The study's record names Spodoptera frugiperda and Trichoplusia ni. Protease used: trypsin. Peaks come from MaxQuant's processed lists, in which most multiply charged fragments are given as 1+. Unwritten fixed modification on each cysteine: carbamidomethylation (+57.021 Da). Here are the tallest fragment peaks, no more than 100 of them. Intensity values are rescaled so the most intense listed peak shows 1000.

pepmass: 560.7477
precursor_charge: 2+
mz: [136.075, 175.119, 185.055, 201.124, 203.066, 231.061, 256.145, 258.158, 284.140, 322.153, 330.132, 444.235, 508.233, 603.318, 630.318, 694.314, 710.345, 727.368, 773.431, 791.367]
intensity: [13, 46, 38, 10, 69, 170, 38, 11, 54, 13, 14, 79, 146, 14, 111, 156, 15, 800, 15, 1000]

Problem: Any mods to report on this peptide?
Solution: Yes; oxidation on M7.

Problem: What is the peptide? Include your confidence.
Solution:
1. DDVPWWM(ox)R, 0.99

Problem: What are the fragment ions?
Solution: y1 175.119, a2 203.066, b2 231.061, int PW-28 256.145, y2-64 258.158, int PW 284.140, y2 322.153, b3 330.132, y3-64 444.235, y3 508.233, y4-64 630.318, y4 694.314, y5-64 727.368, y5 791.367